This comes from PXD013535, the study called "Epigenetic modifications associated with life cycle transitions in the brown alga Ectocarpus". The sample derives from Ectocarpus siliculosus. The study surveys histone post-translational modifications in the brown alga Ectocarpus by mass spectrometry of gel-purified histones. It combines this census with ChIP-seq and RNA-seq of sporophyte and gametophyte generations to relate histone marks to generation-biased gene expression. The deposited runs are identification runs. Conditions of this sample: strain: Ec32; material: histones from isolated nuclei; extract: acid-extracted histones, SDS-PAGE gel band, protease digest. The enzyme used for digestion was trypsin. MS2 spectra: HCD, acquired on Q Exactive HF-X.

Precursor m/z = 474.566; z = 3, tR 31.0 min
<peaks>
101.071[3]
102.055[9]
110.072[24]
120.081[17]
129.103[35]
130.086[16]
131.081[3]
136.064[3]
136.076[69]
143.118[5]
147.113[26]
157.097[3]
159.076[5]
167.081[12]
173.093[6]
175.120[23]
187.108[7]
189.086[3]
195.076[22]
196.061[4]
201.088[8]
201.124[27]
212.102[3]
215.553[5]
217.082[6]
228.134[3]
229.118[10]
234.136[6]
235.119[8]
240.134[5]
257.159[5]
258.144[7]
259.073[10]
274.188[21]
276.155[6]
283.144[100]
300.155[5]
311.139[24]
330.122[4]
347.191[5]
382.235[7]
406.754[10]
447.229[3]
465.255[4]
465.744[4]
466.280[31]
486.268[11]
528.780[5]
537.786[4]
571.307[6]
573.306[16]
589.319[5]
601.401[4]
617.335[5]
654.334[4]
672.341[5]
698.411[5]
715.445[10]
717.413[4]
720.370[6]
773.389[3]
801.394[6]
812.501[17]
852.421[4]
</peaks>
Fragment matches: [(147.113, "y1"), (276.155, "y2"), (347.191, "y3"), (589.319, "y5"), (717.413, "y6"), (537.786, "y9++"), (573.306, "y10++"), (129.103, "y1-H2O"), (130.086, "y1-NH3"), (258.144, "y2-H2O"), (571.307, "y5-H2O"), (528.780, "y9-H2O++"), (259.073, "b2-H2O"), (102.055, "a1")]
Proposed peptides:
1. EM[+15.9949]AEEVKEIAEK, confident
Mods: oxidation on M2 | Explained intensity: 21% | Bonds covered: 7 of 11 | Species: Ectocarpus siliculosus | Stretches of unproven order: E1-M2, E4-V6, E8-I9